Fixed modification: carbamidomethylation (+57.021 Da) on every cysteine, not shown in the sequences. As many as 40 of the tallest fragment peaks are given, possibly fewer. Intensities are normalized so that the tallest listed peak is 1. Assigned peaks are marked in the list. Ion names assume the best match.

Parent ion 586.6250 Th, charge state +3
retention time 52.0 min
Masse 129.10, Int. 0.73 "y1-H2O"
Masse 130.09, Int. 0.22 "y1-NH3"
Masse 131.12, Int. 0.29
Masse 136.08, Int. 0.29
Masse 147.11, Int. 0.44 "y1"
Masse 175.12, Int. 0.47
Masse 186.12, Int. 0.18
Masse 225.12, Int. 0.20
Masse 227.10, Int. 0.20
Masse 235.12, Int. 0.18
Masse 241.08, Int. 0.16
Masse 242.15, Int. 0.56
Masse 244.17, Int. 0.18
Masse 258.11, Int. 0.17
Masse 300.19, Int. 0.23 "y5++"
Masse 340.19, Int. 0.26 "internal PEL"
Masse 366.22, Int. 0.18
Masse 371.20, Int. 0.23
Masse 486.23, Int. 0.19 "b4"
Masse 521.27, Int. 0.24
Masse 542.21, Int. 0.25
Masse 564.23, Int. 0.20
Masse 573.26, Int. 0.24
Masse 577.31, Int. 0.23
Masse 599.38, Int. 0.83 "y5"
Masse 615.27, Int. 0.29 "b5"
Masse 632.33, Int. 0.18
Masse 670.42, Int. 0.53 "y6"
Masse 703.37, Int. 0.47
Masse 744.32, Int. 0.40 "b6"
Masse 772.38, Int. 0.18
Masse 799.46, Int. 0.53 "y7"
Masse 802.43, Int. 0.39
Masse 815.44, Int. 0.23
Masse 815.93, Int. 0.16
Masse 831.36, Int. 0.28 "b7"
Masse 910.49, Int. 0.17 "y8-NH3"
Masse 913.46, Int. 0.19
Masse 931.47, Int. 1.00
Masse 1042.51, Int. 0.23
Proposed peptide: KNQDEESQEAPELLK
Estimated probability: 0.99
PTMs: none | Elemental formula: C73H120N20O30 | Monoisotopic mass: 1756.8479 Da | Mass error: +3.0 ppm | Intensity explained: 41% | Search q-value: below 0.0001 | Organism: Homo sapiens | Precursor neutral mass: 1756.853 Da

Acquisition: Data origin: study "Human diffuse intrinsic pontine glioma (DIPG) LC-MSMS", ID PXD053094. The sample was obtained from Homo sapiens. Protein cleavage by trypsin. Instrument: Q Exactive HF; fragmentation: HCD.